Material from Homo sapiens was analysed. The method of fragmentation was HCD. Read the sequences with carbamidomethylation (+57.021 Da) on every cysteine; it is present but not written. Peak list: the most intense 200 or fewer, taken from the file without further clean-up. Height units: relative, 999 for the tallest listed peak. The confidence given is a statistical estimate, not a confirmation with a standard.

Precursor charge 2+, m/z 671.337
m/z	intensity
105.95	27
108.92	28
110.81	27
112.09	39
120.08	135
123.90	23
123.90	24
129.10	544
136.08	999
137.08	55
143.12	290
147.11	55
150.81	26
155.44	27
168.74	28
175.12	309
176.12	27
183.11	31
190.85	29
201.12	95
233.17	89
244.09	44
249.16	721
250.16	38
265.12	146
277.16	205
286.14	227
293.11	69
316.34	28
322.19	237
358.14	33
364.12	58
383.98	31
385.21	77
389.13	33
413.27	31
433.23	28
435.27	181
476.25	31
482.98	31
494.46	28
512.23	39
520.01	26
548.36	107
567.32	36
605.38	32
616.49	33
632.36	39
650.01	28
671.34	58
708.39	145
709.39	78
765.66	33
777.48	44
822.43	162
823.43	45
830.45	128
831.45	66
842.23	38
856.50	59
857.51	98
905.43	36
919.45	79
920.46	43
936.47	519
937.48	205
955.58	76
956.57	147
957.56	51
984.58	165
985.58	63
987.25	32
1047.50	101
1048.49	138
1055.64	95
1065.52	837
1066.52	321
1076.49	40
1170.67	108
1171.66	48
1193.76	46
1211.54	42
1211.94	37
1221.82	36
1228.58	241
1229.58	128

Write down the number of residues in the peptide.
10 residues in total.

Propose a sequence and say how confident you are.
IYENNCLIFR
Reliability: 0.99

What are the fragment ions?
112.09 imm R-NH3, 120.08 imm F, 136.08 imm Y, 137.08 imm Y isotope, 175.12 y1, 176.12 y1 isotope, 244.09 internal-EN, 249.16 a2, 250.16 a2 isotope, 265.12 internal-YE-CO, 277.16 b2, 293.11 internal-YE, 322.19 y2, 389.13 internal-NNC, 435.27 y3, 548.36 y4, 671.34 p++, 708.39 y5, 709.39 y5 isotope, 822.43 y6, 823.43 y6 isotope, 919.45 y7-NH3, 920.46 y7-NH3 isotope, 936.47 y7, 937.48 y7 isotope, 1047.50 y8-H2O, 1048.49 y8-NH3, 1065.52 y8, 1066.52 y8 isotope, 1228.58 y9, 1229.58 y9 isotope

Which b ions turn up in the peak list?
b2.

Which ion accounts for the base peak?
The annotation at m/z 136.08 is imm Y, which stands for the immonium ion of tyrosine.

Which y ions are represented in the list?
y1, y2, y3, y4, y5, y6, y7, y8 and y9.